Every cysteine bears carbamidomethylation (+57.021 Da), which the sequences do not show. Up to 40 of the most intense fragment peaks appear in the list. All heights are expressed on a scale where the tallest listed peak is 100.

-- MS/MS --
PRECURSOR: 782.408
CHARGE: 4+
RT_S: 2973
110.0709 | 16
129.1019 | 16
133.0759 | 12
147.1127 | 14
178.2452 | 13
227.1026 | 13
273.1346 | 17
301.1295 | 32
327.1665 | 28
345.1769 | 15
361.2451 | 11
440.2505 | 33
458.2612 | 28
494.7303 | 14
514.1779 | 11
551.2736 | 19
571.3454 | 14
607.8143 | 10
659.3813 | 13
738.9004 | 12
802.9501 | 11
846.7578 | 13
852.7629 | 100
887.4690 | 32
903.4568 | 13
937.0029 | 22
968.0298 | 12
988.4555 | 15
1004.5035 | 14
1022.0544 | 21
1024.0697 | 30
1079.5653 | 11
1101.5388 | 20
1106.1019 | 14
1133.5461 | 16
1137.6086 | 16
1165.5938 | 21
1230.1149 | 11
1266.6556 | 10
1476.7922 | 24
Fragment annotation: {"147.1127": "y1 +K", "361.2451": "y3 +TI", "659.3813": "y12^2", "887.4690": "y16^2", "937.0029": "y17^2 +V", "1022.0544": "y19^2 +GL", "1079.5653": "y20^2 +D", "1165.5938": "y22^2 +GD", "1230.1149": "y23^2 +E", "852.7629": "y24^3 +P", "345.1769": "b4", "458.2612": "b5 +L", "571.3454": "b6 +I", "129.1019": "y1-H2O", "327.1665": "b4-H2O", "440.2505": "b5-H2O", "1101.5388": "b22-NH3^2", "227.1026": "internal PE", "514.1779": "internal PEGDD", "110.0709": "immonium H"}
Match: SGLSLIPEGDDGLVGFHDGVRPFVSVDTIK
Match confidence: 0.90
PTMs: none
Theoretical neutral mass: 3125.6033 Da
Measured neutral mass: 3125.603 Da

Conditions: The sample originates from Prevotella intermedia ATCC 25611 = DSM 20706. Recorded for this sample: strain: ATCC 25611. Digestion enzyme: trypsin. Which instrument and fragmentation? Orbitrap Fusion Lumos and HCD.